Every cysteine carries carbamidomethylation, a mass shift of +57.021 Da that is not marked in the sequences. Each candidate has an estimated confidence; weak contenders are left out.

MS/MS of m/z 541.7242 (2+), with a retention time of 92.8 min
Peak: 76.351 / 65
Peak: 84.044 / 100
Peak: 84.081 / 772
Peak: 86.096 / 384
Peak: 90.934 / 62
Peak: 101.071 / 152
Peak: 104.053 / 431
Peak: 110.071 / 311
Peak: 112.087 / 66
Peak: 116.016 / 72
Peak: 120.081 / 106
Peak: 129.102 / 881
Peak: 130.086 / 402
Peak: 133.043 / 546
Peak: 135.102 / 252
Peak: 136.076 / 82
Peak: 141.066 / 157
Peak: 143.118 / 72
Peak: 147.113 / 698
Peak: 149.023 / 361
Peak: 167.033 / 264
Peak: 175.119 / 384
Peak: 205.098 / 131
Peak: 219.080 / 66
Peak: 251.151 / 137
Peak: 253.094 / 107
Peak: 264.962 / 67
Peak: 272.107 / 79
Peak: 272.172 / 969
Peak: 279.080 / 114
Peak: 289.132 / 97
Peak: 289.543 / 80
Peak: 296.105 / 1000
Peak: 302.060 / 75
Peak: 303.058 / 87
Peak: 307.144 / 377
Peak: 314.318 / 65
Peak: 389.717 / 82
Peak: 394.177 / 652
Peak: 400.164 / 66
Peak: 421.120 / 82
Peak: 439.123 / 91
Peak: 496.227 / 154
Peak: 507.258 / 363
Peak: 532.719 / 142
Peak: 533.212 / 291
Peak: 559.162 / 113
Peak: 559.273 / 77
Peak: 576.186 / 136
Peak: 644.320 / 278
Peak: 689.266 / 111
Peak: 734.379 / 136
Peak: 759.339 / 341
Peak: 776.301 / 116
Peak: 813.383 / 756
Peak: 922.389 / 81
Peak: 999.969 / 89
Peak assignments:
  147.113 y1+ +K
  307.144 y2+ +C
  394.177 y3+ +S
  507.258 y4+ +L
  644.320 y5+ +H
  759.339 y6+ +D
  439.123 b3+ +CYD
  576.186 b4+ +H
  689.266 b5+ +L
  776.301 b6+ +S
  129.102 y1-H2O+
  130.086 y1-NH3+
  289.132 y2-H2O+
  421.120 b3-H2O+
  133.043 a1+
  296.105 a2+
  532.719 p-H2O++
  533.212 p-NH3++
  251.151 int HL
  253.094 int DH
  84.081 immonium K-NH3
  86.096 immonium L/I
  110.071 immonium H
  136.076 immonium Y
First choice: CYDHLSCK (almost certain)
Mods: only the fixed ones
Formula: C44H67N13O15S2
Calculated monoisotopic mass: 1081.4321 Da
Precursor error: +1.6 ppm
Matched intensity: 59%
Bonds covered: 6 of 7
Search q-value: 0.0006

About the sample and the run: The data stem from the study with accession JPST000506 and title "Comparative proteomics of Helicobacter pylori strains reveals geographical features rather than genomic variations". Experimental condition: organism: Helicobacter pylori. The peptides come from proteins digested with trypsin.